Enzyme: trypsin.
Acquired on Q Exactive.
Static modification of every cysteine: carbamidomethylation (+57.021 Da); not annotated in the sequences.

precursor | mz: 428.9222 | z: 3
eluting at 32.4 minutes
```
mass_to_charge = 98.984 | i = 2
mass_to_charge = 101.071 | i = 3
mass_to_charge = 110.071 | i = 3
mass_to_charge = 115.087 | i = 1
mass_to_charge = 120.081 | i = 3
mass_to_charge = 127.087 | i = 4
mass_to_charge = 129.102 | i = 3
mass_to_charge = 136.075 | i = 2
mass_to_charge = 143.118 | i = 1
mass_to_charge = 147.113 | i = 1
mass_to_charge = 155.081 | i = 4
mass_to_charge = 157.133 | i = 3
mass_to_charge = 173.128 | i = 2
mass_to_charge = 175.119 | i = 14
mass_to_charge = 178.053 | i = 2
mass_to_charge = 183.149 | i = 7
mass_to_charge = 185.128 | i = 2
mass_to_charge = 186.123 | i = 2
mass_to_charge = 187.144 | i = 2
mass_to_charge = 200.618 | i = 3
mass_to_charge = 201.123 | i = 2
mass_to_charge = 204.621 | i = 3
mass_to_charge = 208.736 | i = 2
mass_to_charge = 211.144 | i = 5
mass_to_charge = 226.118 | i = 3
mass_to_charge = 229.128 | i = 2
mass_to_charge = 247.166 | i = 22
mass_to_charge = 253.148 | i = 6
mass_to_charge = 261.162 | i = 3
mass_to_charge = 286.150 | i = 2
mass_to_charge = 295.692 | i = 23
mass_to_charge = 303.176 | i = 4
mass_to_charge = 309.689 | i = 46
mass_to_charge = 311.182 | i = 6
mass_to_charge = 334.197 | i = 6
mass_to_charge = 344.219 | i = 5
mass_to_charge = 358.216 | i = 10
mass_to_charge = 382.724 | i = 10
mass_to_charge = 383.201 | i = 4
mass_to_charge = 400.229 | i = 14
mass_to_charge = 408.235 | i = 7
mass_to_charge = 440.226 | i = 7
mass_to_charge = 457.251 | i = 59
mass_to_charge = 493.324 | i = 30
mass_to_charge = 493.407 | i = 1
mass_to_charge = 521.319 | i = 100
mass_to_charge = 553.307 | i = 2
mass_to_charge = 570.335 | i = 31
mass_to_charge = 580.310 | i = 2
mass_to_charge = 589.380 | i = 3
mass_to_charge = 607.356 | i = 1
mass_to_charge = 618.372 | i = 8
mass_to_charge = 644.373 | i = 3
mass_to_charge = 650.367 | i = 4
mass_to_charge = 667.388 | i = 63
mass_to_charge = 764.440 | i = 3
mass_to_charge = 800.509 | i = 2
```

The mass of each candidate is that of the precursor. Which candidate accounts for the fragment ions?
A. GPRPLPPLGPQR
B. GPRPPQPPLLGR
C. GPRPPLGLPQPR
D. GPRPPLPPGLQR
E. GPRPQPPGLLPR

GPRPLPPLGPQR, listed as A.

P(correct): 0.99
Identified fragments:
- y1, 175.12
- y2, 303.18
- y3, 400.23
- y3²⁺, 200.62
- y4, 457.25
- y4²⁺, 229.13
- y5, 570.34
- y6, 667.39
- y6²⁺, 334.20
- y7, 764.44
- y7²⁺, 382.72
- b2, 155.08
- b3, 311.18
- b4, 408.24
- b4²⁺, 204.62
- b5, 521.32
- b5²⁺, 261.16
- b6, 618.37
- b6²⁺, 309.69
- b7²⁺, 358.22
- y2-NH3, 286.15
- y3-NH3, 383.20
- y4-NH3, 440.23
- y5-NH3, 553.31
- y6-NH3, 650.37
- a2, 127.09
- a5, 493.32
- internal-PL-CO, 183.15
- internal-PL, 211.14
- internal-PQ, 226.12
- Q immonium, 101.07